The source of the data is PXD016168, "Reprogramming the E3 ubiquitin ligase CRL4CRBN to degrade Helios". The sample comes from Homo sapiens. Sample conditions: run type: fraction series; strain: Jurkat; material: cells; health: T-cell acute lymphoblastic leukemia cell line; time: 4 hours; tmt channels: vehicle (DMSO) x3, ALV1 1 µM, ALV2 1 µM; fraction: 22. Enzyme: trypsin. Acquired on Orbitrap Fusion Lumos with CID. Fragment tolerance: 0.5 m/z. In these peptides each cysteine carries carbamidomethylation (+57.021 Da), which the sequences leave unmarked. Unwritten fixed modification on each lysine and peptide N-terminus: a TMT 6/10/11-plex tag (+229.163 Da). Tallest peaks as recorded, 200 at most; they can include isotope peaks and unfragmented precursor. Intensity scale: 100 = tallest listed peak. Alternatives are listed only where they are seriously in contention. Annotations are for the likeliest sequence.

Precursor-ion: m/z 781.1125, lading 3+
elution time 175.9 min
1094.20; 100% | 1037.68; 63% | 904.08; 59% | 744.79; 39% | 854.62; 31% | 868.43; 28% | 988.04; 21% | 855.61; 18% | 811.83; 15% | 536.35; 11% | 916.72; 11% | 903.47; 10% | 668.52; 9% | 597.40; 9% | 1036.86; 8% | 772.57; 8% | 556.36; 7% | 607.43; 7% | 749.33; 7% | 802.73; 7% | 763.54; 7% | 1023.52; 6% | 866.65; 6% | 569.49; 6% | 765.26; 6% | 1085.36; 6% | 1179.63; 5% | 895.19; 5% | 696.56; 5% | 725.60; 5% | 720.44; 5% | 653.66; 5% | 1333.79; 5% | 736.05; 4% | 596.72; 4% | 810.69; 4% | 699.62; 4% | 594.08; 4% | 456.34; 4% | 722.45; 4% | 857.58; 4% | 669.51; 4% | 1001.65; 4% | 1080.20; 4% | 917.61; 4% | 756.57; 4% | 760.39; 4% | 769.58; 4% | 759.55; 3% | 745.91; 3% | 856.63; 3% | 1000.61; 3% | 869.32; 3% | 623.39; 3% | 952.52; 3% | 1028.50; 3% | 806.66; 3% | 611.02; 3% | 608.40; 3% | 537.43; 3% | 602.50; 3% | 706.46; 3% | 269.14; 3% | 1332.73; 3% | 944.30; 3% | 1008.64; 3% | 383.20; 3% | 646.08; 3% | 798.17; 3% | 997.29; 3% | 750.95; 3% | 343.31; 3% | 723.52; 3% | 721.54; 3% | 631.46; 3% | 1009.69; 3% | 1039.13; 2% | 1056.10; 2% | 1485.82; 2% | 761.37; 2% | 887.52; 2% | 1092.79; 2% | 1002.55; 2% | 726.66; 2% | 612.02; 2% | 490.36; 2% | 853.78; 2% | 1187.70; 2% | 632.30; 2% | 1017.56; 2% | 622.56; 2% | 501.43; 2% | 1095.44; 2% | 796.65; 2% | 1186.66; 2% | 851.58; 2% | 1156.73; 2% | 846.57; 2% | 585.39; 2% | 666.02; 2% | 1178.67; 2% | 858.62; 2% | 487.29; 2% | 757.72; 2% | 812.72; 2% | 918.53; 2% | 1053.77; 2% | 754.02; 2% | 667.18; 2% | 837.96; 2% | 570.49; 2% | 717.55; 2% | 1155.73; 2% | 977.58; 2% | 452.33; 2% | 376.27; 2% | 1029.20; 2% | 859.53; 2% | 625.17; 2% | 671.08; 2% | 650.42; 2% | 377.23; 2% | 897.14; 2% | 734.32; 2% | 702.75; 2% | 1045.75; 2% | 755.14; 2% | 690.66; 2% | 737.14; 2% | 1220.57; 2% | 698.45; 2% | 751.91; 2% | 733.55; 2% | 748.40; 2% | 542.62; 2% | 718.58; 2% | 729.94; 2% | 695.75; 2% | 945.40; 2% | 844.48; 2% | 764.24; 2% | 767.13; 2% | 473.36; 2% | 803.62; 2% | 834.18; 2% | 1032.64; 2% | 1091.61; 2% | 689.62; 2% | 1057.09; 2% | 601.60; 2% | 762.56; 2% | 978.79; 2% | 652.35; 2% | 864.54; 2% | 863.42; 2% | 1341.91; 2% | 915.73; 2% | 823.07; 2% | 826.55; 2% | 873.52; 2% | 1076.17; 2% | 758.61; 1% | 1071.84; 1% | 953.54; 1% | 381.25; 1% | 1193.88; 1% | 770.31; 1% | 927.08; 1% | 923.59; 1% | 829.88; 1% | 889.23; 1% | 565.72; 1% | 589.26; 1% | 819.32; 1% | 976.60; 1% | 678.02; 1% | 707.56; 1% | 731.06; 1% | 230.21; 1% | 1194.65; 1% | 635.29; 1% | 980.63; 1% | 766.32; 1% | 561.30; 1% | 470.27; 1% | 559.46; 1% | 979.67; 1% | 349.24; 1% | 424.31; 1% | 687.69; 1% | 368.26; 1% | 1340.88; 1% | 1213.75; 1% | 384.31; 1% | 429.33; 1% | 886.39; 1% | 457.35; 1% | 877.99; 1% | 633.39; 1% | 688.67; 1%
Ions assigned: 269.14 is y2, 536.35 is y5, 607.43 is y6, 720.44 is y7, 857.58 is y8, 1001.65 is y10, 501.43 is y10^2+, 1186.66 is y12, 1333.79 is y13, 744.79 is y15^2+, 343.31 is b1, 456.34 is b2, 569.49 is b3, 668.52 is b4, 725.60 is b5, 854.62 is b6, 1008.64 is b8, 811.83 is b14^2+, 868.43 is b15^2+, 903.47 is b16^2+, 988.04 is b18^2+, 457.35 is b2 M+1, 537.43 is y5 M+1, 570.49 is b3 M+1, 608.40 is y6 M+1, 669.51 is b4 M+1, 721.54 is y7 M+1, 726.66 is b5 M+1, 855.61 is b6 M+1, 858.62 is y8 M+1, 1002.55 is y10 M+1
Candidates:
  ILIVGEPGFGQGSHLAPAVIH (99%)
Modified residues: only the fixed ones; Error: -0.0 ppm; Matched intensity: 29%; Cleavages seen: 15 of 20; From protein: ATPase family AAA domain-containing protein 2 (ATAD2, Q6PL18); Organism: Homo sapiens; Cleavage: one end was not made by the enzyme